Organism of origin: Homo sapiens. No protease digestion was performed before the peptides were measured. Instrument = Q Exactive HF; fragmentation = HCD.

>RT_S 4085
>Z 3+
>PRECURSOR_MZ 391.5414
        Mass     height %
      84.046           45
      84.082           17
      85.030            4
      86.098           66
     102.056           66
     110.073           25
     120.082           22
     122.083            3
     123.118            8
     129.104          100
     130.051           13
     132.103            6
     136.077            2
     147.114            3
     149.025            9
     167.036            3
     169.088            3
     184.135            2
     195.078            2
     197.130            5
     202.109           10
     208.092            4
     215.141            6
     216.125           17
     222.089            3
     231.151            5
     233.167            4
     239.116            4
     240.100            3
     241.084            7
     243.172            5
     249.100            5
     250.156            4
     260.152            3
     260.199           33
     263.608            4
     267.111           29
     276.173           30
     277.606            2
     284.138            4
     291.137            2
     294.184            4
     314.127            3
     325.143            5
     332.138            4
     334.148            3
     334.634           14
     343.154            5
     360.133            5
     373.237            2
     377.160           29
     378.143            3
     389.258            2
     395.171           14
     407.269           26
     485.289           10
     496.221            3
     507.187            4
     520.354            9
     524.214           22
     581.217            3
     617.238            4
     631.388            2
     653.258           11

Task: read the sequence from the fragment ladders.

At charge 3+, a precursor m/z of 391.5414 gives a neutral mass of 1171.602 Da.

Take water plus a proton (19.018) as the start and read the y series from the C-terminus:
y1 132.103: +113.085 = L/I
y2 260.199: +128.096 = K
y3 407.269: +147.070 = F
y4 520.354: +113.085 = L/I
How far from the last y ion to MH+? 652.26 = a gap (residues unknown)

The b series goes from the N-terminus, and its starting value is a proton (1.007):
b2 267.111: +266.104 = a gap, perhaps E + H
b3 395.171: +128.060 = Q
b4 524.214: +129.043 = E
b5 653.258: +129.044 = E

From these steps alone: {266.104}QEELFKL. Read L as L or I.

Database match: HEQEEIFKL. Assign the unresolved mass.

- HE: calculated 266.102, observed 266.104
Total: 1171.587 Da calculated, 1171.602 Da from the precursor.

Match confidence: very high
Assigned peaks:
- 84.046: Imm-E-H2O
- 84.082: Imm-K-NH3
- 86.098: Imm-L/I
- 102.056: Imm-E
- 110.073: Imm-H
- 120.082: Imm-F
- 132.103: y1
- 239.116: a2
- 243.172: y2-NH3
- 249.100: b2-H2O
- 260.152: y6³⁺
- 260.199: y2
- 267.111: b2
- 276.173: int. FK
- 377.160: b3-H2O
- 378.143: b3-NH3
- 389.258: y3-H2O
- 395.171: b3
- 407.269: y3
- 496.221: a4
- 507.187: b4-NH3
- 520.354: y4
- 524.214: b4
- 631.388: y5-H2O
- 653.258: b5